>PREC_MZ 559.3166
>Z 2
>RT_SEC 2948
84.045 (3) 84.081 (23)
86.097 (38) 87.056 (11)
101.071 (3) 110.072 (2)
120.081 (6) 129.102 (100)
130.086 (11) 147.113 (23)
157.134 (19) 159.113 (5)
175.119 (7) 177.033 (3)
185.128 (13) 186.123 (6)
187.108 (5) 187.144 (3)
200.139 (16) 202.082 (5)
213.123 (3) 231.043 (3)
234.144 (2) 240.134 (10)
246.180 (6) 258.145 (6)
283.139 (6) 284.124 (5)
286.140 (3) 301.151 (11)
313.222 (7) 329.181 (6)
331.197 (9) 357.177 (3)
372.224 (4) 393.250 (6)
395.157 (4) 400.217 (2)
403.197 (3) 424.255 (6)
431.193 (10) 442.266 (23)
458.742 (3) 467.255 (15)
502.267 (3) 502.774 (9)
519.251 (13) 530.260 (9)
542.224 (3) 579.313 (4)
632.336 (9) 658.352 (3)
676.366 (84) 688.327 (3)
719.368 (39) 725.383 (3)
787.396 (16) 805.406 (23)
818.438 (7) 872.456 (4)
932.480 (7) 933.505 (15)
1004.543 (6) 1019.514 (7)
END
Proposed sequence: LAKEPGEFVK (confidence 99%)
Modifications: none; Chemical formula: C52H84N12O15; Monoisotopic mass: 1116.6179 Da; Error: +0.7 ppm; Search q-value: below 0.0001; Order taken from the database: G6-E7
Fragment assignments: y1 = 147.113; y2 = 246.180; y3 = 393.250; y5 = 579.313; y6 = 676.366; y7 = 805.406; y8 = 933.505; y8 2+ = 467.255; y9 = 1004.543; y9 2+ = 502.774; b2 = 185.128; b3 = 313.222; b4 = 442.266; b7 = 725.383; b8 = 872.456; y1-H2O = 129.102; y1-NH3 = 130.086; y6-H2O = 658.352; y7-H2O = 787.396; y8-NH3 2+ = 458.742; b4-H2O = 424.255; a2 = 157.134; int(AK) = 200.139; int(KE-H2O) = 240.134; int(KE) = 258.145; int(EPG) = 284.124; int(AKE) = 329.181; int(PGEF) = 431.193; int(PGEFV) = 530.260; immonium E-H2O = 84.045; immonium K-NH3 = 84.081; immonium L/I = 86.097; immonium F = 120.081

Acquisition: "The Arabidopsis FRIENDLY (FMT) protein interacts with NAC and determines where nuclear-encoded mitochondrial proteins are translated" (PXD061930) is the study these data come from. Sample: Arabidopsis thaliana. The sample: material: seedlings; time: 8 days growth, 6 h biotin labelling; medium: liquid medium; extract: streptavidin-purified biotinylated proteins, on-bead trypsin digest. The proteins underwent trypsin digestion. Mass spectrometer used: Q Exactive Plus.